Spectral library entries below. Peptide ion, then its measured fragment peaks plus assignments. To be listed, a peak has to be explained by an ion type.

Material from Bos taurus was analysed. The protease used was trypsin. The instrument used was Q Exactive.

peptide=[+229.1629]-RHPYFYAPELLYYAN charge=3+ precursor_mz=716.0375
102.055  19 imm(E), 110.072  115 imm(H), 120.081  125 imm(F)
133.061  30 y1, 136.076  1000 imm(Y), 141.102  16 int AP-CO
169.097  20 int AP, 187.071  32 y2-NH3, 199.108  40 int PE-CO
207.112  70 int YA-CO, 227.102  105 int PE, 230.170  177 tag ion
235.106  55 int YA, 299.139  75 int YY-CO, 327.135  30 int YY
340.187  48 int PEL, 350.134  26 y3-NH3, 386.267  25 b1
392.226  19 b4++, 465.761  36 b5++, 547.293  74 b6++
582.811  155 b7++, 631.340  30 b8++, 695.858  488 b9++
752.400  313 b10++, 808.942  159 b11++, 890.476  23 b12++
1093.577  17 b6, 1136.619  29 a7, 1164.613  48 b7
1390.710  27 b9
Match confidence: very high

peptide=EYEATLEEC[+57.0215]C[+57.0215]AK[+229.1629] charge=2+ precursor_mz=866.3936
102.055  594 a1, 133.043  89 imm(C(cam)), 136.076  524 imm(Y)
155.082  98 int AT-H2O, 173.092  166 int AT, 183.076  176 int EA-H2O
187.144  210 int TL-CO, 197.129  67 int TL-H2O, 201.087  238 int EA
215.139  199 int TL, 230.170  619 tag ion, 231.098  62 int EE-CO
241.082  51 int EE-H2O, 243.134  172 int LE, 259.092  99 int EE
265.118  1000 a2, 275.102  628 b2-H2O, 284.124  300 int EAT-H2O
293.113  583 b2, 302.134  115 int EAT, 326.171  55 int TLE-H2O
344.182  82 int TLE, 364.150  113 int YEA, 372.177  45 int LEE
376.276  790 y1, 404.145  408 b3-H2O, 415.219  65 int EATL
422.156  225 b3, 447.313  481 y2, 465.199  55 a4
475.183  115 b4-H2O, 493.194  65 b4, 576.230  180 b5-H2O
594.237  47 b5, 607.344  570 y3, 689.315  57 b6-H2O
767.374  755 y4, 878.408  131 y5-H2O, 896.417  727 y5
1007.447  149 y6-H2O, 1025.459  888 y6, 1138.543  461 y7
1239.592  314 y8, 1310.632  156 y9, 1439.677  45 y10
Match confidence: very high

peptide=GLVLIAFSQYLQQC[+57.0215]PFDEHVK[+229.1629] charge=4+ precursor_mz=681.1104
101.071  373 imm(Q), 110.072  379 imm(H), 120.081  1000 imm(F)
133.043  164 imm(C(cam)), 136.076  719 imm(Y), 143.118  567 a2
171.113  520 b2, 185.128  123 int IA, 185.165  133 int LV-CO
191.118  210 int AF-CO, 199.180  187 int LI-CO, 213.160  164 int LV
216.098  351 int SQ, 219.113  156 int AF, 227.176  158 int LI
230.170  299 tag ion, 242.150  148 int LQ, 249.159  107 int YL-CO
257.124  125 int QQ, 270.181  751 b3, 277.155  73 int YL
298.214  78 int LIA, 306.705  122 y3++, 360.155  145 int PFD
376.275  794 y1, 379.161  149 int SQY, 383.266  195 b4
405.213  83 int QYL, 428.742  105 y5++, 475.344  558 y2
502.272  101 y6++, 550.800  444 y7++, 612.402  311 y3
622.306  107 y8-NH3++, 630.814  176 y8++, 685.836  86 y9-H2O++
686.334  244 y9-NH3++, 741.454  192 y4, 749.865  113 y10-H2O++
750.364  287 y10-NH3++, 815.414  108 y11++, 856.474  141 y5
1100.594  373 y7, 1260.615  103 y8
Match confidence: very high

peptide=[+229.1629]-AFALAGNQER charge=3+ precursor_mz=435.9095
101.071  85 imm(Q), 102.055  21 imm(E), 112.087  64 imm(R-NH3)
120.081  128 imm(F), 158.092  111 y1-NH3, 172.071  55 int GN
175.119  385 y1, 230.170  393 tag ion, 243.109  60 int NQ
258.108  20 int QE, 273.212  101 a1, 287.132  26 y2-NH3
300.129  25 int GNQ, 301.207  332 b1, 304.161  59 y2
415.192  38 y3-NH3, 420.282  129 a2, 432.219  71 y3
448.275  631 b2, 491.318  192 a3, 519.312  1000 b3
529.236  44 y4-NH3, 546.262  100 y4, 586.258  85 y5-NH3
603.284  431 y5, 604.400  64 a4, 632.397  286 b4
657.294  53 y6-NH3, 674.321  366 y6, 787.405  28 y7
Match confidence: very high